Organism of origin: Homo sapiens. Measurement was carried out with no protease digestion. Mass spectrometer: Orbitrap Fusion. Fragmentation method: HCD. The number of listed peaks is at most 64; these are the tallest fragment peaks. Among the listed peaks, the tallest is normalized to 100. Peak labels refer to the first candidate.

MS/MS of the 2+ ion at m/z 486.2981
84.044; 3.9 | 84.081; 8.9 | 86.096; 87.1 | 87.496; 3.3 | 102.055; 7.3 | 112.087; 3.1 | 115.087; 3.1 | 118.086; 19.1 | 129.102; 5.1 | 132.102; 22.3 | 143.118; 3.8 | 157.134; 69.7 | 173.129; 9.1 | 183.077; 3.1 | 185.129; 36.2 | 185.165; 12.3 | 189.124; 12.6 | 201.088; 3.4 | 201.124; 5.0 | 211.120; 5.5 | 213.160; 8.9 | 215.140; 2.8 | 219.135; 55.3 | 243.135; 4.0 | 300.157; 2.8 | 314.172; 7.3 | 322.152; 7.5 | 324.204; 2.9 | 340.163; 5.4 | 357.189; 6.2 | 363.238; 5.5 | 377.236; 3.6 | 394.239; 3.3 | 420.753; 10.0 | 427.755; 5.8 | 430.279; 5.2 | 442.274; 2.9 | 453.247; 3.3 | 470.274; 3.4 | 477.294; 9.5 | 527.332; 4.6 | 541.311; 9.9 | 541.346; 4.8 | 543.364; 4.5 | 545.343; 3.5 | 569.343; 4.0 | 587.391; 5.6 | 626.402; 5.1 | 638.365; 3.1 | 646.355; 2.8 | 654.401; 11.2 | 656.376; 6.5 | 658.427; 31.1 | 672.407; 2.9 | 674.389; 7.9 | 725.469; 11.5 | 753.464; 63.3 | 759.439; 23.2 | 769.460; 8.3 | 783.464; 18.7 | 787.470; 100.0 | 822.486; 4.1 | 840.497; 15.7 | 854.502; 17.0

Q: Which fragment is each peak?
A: y1 +L at 132.102 | y2 +S at 219.135 | y5 +RLV at 587.391 | y6 +A at 658.427 | y7 +E at 787.470 | y7 2+ at 394.239 | b2 +AL at 185.129 | b3 +E at 314.172 | b5 +AR at 541.311 | b6 +L at 654.401 | b7 +V at 753.464 | b7 2+ at 377.236 | b8 +S at 840.497 | b8 2+ at 420.753 | y2-H2O at 201.124 | y7-H2O at 769.460 | b8-H2O at 822.486 | a2 at 157.134 | a6 at 626.402 | a7 at 725.469 | prec-H2O 2+ at 477.294 | int EA-H2O at 183.077 | int EA at 201.088 | int LE-CO at 215.140 | int LE at 243.135 | int EAR at 357.189 | int LEAR at 470.274 | immonium E-H2O at 84.044 | immonium L/I at 86.096 | immonium E at 102.055 | immonium R-NH3 at 112.087

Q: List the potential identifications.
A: ALEARLVSL
Match confidence: 99%
Probable second peptide in the scan: VLSELAARL (2+, m/z 486.30): b2 at 213.160 | y4 at 430.279 | y5 at 543.364 | y6 at 672.407 | y7 at 759.439